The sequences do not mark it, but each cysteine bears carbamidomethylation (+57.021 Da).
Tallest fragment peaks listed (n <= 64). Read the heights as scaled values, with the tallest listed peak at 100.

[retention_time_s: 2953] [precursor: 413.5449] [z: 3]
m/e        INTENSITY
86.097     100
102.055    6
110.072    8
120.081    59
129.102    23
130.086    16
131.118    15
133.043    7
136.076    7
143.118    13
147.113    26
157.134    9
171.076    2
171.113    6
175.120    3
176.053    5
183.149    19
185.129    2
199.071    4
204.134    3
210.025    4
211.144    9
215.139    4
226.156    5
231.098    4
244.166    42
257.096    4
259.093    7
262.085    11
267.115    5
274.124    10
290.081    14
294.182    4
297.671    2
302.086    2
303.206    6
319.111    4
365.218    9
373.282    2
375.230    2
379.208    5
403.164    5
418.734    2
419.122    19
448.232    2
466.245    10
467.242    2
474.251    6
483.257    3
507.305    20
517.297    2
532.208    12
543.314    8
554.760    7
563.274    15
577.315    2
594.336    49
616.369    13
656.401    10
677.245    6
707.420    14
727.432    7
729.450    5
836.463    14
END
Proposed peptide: LCEEISGFRK (firm)
Modified residues: only the fixed ones
Elemental formula: C53H87N15O17S
Theoretical neutral mass: 1237.6125 Da
Bond coverage: 7 of 9
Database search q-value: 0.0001
Protein: DNA repair protein RecN (recN, O25943)
Location: 342-351
Annotated peaks: y1 at 147.11, y4 at 507.31, y5 at 594.34, y5(2+) at 297.67, y6 at 707.42, y7 at 836.46, y7(2+) at 418.73, y8(2+) at 483.26, y9(2+) at 563.27, b2 at 274.12, b3 at 403.16, b4 at 532.21, y1-H2O at 129.10, y1-NH3 at 130.09, y5-NH3 at 577.32, y8-H2O(2+) at 474.25, y9-NH3(2+) at 554.76, internal-EE-CO at 231.10, internal-EE at 259.09, internal-CE-CO at 262.09, internal-CE at 290.08, internal-CEE at 419.12, internal-SGFR at 448.23, Imm-L/I at 86.10, Imm-E at 102.06, Imm-F at 120.08, Imm-C(cam) at 133.04

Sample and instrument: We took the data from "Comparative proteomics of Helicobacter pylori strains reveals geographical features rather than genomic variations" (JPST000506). Recorded for this sample: organism: Helicobacter pylori. Protease for the digest: trypsin.